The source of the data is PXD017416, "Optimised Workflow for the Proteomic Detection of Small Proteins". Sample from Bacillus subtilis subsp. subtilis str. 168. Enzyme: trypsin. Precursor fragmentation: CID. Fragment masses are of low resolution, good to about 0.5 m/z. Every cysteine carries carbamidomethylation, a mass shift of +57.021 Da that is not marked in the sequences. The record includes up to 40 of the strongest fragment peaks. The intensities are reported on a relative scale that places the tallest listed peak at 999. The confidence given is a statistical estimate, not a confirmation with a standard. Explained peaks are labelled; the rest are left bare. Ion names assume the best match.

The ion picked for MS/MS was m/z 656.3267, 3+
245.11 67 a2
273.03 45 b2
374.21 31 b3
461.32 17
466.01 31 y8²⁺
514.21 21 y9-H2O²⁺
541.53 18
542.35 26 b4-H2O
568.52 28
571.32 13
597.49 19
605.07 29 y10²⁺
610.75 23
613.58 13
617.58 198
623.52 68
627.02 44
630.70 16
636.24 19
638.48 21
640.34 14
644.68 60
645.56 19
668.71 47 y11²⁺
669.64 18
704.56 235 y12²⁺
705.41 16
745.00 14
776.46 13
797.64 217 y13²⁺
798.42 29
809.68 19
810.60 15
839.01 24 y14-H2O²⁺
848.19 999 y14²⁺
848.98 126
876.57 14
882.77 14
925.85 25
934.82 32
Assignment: (+26.02)-VFTWAQYDRIAEEQGK
Probability: 0.75
Precursor neutral mass: 1965.958 Da